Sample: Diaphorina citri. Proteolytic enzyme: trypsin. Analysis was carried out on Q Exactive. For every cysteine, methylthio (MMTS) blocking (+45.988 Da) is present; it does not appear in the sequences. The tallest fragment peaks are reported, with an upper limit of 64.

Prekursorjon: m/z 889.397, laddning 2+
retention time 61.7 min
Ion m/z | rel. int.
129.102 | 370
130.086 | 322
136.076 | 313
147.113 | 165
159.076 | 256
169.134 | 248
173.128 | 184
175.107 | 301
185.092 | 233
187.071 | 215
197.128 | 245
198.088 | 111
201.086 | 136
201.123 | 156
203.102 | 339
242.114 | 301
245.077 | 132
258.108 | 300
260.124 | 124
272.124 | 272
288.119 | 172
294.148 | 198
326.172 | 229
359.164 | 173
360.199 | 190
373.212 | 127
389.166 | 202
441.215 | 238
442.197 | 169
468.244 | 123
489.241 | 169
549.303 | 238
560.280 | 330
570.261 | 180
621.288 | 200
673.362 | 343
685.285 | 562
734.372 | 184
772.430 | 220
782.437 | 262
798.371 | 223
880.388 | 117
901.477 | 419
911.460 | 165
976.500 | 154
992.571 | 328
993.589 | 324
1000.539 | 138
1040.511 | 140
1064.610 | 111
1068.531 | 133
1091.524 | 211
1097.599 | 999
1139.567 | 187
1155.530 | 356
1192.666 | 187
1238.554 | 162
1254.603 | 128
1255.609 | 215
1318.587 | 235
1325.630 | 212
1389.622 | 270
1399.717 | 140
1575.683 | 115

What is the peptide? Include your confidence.
1. TTGEAYDELIDEFM[Oxidation]K [99%]

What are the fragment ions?
129.10: y1-H2O | 130.09: y1-NH3 | 136.08: immonium Y | 147.11: y1 | 175.11: a2 | 185.09: b2-H2O | 203.10: b2 | 242.11: b3-H2O | 258.11: internal GEA | 260.12: b3 | 288.12: internal TGE | 294.15: y2 | 389.17: b4 | 441.22: y3 | 442.20: b5-H2O | 570.26: y4 | 621.29: y5-CH4SO | 685.29: y5 | 734.37: y6-CH4SO | 798.37: y6 | 880.39: parent-H2O++ | 911.46: y7 | 976.50: y8-CH4SO | 1091.52: y9-CH4SO | 1155.53: y9 | 1318.59: y10 | 1325.63: y11-CH4SO | 1389.62: y11 | 1575.68: y13
Probably mixed in: KIGTFFTDASAQSGGTPVEVLAENAR, 3+, precursor 889.45. Ions: 360.20: y3 | 489.24: y4 | 560.28: y5 | 673.36: y6 | 772.43: y7 | 901.48: y8 | 1000.54: y9 | 1068.53: b10 | 1097.60: y10 | 1139.57: b11 | 1399.72: y14